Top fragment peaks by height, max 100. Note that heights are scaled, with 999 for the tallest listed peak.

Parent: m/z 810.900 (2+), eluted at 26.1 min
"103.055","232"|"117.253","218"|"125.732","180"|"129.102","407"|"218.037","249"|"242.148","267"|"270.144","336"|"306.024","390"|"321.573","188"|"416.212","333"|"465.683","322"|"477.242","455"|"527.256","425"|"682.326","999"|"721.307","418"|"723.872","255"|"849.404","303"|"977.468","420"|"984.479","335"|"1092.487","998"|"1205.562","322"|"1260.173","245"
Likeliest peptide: SSLQLDQKEDSQSR, 90%
PTMs: none | Elemental formula: C64H109N21O28 | Theoretical neutral mass: 1619.7751 Da | Intensity explained: 50% | Protein match: Arf-GAP with SH3 domain, ANK repeat and PH domain-containing protein 1 (ASAP1, Q9ULH1) | Location: 295-308 | Precursor neutral mass: 1619.785 Da
Interpreted peaks:
242.148,internal LQ
270.144,b3-H2O
416.212,b4
477.242,y4
721.307,y6
723.872,y12++
849.404,y7
977.468,y8
1092.487,y9
1205.562,y10

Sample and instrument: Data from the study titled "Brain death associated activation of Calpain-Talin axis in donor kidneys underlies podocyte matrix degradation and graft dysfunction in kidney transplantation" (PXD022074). The analysed material came from Homo sapiens. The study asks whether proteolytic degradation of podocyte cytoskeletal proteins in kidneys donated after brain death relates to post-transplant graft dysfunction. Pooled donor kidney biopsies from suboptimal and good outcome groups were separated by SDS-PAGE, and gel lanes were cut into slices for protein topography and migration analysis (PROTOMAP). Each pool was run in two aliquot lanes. The sample: run type: fraction series; material: kidney cortex biopsy, pooled; fraction: gel slice 06. Protease used: trypsin. Note that the instrument was Q Exactive HF.